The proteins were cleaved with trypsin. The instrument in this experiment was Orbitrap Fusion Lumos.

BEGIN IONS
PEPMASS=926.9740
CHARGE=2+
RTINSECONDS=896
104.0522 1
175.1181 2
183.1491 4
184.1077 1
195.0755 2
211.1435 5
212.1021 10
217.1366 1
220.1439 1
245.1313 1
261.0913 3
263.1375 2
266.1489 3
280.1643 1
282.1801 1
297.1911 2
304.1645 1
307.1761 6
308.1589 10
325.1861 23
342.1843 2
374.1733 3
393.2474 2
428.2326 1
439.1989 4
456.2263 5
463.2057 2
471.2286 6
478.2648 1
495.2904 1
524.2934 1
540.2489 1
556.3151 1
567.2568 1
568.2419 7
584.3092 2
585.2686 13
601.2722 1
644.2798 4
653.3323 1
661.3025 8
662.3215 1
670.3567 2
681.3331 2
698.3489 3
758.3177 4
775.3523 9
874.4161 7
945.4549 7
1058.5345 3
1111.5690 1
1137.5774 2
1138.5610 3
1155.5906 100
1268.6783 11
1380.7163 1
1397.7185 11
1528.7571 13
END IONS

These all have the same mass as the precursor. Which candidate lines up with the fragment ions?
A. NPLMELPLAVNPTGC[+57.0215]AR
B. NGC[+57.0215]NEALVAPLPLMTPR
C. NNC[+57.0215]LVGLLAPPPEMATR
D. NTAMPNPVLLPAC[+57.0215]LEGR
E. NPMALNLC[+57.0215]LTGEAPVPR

A fits best.

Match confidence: 99%
Peak labels: {"y1": 175.12, "y4": 463.21, "y6": 661.30, "y7": 775.35, "y8": 874.42, "y9": 945.45, "y10": 1058.53, "y11": 1155.59, "y12": 1268.68, "y13": 1397.72, "y14": 1528.76, "b2": 212.10, "b3": 325.19, "b4": 456.23, "b5": 585.27, "b6": 698.35, "y6-NH3": 644.28, "y7-NH3": 758.32, "y11-H2O": 1137.58, "y11-NH3": 1138.56, "b2-NH3": 195.08, "b3-H2O": 307.18, "b3-NH3": 308.16, "b4-NH3": 439.20, "b5-H2O": 567.26, "b5-NH3": 568.24, "b6-NH3": 681.33, "a2": 184.11, "a3": 297.19, "a4": 428.23, "a6": 670.36, "internal-PL-CO": 183.15, "internal-PL": 211.14, "internal-LM-CO": 217.14, "internal-LM": 245.13, "internal-ME": 261.09, "internal-PLA": 282.18, "internal-PLM": 342.18, "internal-LME": 374.17, "internal-PLME": 471.23, "internal-PLAVN": 495.29, "internal-PLMEL": 584.31, "M immonium": 104.05}